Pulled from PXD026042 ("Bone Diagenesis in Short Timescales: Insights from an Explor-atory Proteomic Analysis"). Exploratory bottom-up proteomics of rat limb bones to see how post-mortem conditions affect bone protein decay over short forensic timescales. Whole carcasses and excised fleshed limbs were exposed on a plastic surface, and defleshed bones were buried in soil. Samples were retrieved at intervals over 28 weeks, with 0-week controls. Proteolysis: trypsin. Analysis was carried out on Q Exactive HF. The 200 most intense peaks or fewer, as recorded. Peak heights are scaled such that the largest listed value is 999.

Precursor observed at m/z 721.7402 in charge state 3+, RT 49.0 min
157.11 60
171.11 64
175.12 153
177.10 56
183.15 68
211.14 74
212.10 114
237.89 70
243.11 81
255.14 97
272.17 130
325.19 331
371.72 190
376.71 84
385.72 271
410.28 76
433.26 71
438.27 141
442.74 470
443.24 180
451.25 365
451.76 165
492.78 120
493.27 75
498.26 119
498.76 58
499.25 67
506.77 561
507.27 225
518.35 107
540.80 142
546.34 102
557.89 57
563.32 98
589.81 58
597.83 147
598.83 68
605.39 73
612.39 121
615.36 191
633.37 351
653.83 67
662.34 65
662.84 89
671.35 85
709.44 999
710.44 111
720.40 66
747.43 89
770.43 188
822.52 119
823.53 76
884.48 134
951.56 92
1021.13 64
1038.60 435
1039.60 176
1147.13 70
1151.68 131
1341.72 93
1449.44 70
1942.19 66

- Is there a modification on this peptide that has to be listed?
  None to report.

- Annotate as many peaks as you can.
  157.11 y1-H2O | 175.12 y1 | 183.15 IP-CO internal | 211.14 IP internal | 243.11 NQ internal | 255.14 y2-NH3 | 272.17 y2 | 325.19 PLN internal | 376.71 b6-H2O^2 | 385.72 b6^2 | 433.26 b3 | 438.27 IPLN internal | 442.74 b7^2 | 443.24 b7^2 M+1 | 498.26 b8-NH3^2 | 498.76 b8-NH3^2 M+1 | 506.77 b8^2 | 507.27 b8^2 M+1 | 518.35 a4 | 546.34 b4 | 563.32 b9^2 | 597.83 b10-H2O^2 | 612.39 y5 | 615.36 b5-H2O | 633.37 b5 | 662.34 b11-H2O^2 | 662.84 b11-NH3^2 | 671.35 b11^2 | 709.44 y6 | 710.44 y6 M+1 | 770.43 b6 | 822.52 y7 | 884.48 b7 | 951.56 y8 | 1038.60 y9 | 1039.60 y9 M+1 | 1151.68 y10

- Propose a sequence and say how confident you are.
  - RLYLSHNQLSEIPLNLPR	99%

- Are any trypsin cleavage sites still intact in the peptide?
  1 in total, after R1.